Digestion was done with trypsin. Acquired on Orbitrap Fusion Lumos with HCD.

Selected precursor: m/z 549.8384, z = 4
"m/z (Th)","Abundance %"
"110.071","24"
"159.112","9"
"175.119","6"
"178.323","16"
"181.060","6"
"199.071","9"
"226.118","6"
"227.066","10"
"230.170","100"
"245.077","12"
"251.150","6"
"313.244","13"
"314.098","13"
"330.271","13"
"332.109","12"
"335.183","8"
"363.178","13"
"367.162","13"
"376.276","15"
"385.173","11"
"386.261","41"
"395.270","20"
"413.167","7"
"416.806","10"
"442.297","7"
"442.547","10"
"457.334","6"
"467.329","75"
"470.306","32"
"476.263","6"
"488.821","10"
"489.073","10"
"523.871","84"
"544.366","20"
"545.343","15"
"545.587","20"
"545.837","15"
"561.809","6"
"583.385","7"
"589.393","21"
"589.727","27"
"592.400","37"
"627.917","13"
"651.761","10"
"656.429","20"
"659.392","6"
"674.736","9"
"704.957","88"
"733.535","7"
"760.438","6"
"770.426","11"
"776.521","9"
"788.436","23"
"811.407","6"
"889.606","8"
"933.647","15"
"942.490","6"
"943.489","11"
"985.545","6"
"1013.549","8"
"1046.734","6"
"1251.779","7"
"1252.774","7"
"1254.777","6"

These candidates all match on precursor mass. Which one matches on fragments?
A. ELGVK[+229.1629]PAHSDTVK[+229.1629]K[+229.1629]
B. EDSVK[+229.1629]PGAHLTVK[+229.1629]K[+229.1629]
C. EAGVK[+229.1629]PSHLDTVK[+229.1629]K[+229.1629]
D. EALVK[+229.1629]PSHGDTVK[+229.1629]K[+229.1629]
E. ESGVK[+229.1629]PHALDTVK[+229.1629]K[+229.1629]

B, which is EDSVK[+229.1629]PGAHLTVK[+229.1629]K[+229.1629]. Count the b and y ions that match: 5 for A, 18 for B, 5 for C, 5 for D and 5 for E.

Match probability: 99%
Matched peaks:
- y1+, 376.276
- y2+, 733.535
- y3++, 416.806
- y4+, 933.647
- y4++, 467.329
- y5+, 1046.734
- y5++, 523.871
- y6++, 592.400
- y6+++, 395.270
- y7++, 627.917
- y8++, 656.429
- y9++, 704.957
- y9+++, 470.306
- y10+++, 589.393
- y12++++, 488.821
- b2+, 245.077
- b3+, 332.109
- b5+, 788.436
- b8+, 1013.549
- b2-H2O+, 227.066
- b3-H2O+, 314.098
- b4-H2O+, 413.167
- b5-H2O+, 770.426
- a5+, 760.438
- parent-NH3++++, 545.587
- int PGA, 226.118
- int HL, 251.150
- int PGAH, 363.178
- int VK[+229.1629], 457.334
- int PGAHL, 476.263
- int SVK[+229.1629], 544.366
- int DSVK[+229.1629], 659.392
- imm H, 110.071
- tag ion, 230.170
- y12++++ iso1, 489.073
- parent-NH3++++ iso1, 545.837
- y10+++ iso1, 589.727